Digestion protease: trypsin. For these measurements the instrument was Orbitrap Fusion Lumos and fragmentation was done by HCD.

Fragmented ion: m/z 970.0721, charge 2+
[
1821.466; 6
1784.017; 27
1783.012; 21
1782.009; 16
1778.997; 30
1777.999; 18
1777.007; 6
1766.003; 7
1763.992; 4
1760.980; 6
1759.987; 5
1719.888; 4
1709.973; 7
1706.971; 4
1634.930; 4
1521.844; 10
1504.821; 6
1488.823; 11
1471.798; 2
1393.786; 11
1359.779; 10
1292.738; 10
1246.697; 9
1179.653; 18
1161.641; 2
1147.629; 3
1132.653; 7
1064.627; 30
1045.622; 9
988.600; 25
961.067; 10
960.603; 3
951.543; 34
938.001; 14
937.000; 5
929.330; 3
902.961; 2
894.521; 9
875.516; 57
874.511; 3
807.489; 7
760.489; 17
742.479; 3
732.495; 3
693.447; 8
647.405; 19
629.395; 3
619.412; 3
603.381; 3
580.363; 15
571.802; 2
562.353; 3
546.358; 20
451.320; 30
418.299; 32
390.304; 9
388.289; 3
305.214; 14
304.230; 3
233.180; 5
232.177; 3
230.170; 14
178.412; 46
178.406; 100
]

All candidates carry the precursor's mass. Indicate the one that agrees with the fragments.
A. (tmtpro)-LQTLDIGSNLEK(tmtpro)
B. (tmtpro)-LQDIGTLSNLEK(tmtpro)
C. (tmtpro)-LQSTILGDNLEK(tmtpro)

Which one? A, (tmtpro)-LQTLDIGSNLEK(tmtpro). Matches among the b and y ions: 22 for A, 14 for B and 13 for C.

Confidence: near certain
Ion assignments:
y1: 451.32
y2: 580.36
y3: 693.45
y4: 807.49
y5: 894.52
y6: 951.54
y7: 1064.63
y8: 1179.65
y9: 1292.74
y10: 1393.79
y11: 1521.84
b1: 418.30
b2: 546.36
b3: 647.41
b4: 760.49
b5: 875.52
b6: 988.60
b7: 1045.62
b8: 1132.65
b9: 1246.70
b10: 1359.78
b11: 1488.82
y2-H2O: 562.35
y8-H2O: 1161.64
y11-NH3: 1504.82
b3-H2O: 629.40
b4-H2O: 742.48
b11-NH3: 1471.80
a1: 390.30
a3: 619.41
a4: 732.50
a6: 960.60
parent-H2O++: 961.07
intact tag: 305.21